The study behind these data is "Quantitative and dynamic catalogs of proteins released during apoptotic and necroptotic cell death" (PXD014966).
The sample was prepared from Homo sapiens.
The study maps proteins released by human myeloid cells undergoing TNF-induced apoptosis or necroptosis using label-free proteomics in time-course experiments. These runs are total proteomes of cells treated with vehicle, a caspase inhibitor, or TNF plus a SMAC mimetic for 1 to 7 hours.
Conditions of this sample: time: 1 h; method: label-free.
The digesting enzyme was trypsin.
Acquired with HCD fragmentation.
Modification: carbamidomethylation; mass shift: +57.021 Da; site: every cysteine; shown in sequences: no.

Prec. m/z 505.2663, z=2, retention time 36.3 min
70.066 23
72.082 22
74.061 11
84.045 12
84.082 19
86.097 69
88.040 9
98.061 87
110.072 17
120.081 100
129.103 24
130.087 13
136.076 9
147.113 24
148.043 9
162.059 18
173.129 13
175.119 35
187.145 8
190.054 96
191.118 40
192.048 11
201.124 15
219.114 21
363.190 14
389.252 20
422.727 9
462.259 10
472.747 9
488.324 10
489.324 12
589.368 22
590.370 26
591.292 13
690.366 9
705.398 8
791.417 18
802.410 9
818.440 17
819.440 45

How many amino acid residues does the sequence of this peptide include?
The peptide has 9 residues.

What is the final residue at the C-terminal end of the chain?
Lysine (K)

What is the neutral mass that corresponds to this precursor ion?
Subtract 1.00728 from the m/z and multiply the result by 2: 1008.518 Da.

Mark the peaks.
y1	147.113
y3	363.190
y4	462.259
y5	591.292
y6	690.366
y7	791.417
b2	219.114
y1-H2O	129.103
y1-NH3	130.087
y8-H2O++	422.727
a2	191.118
imm V	72.082
imm T	74.061
imm E-H2O	84.045
imm K-NH3	84.082
imm D	88.040
imm F	120.081

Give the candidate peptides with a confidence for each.
#1 FATVEVTDK (high, 99%)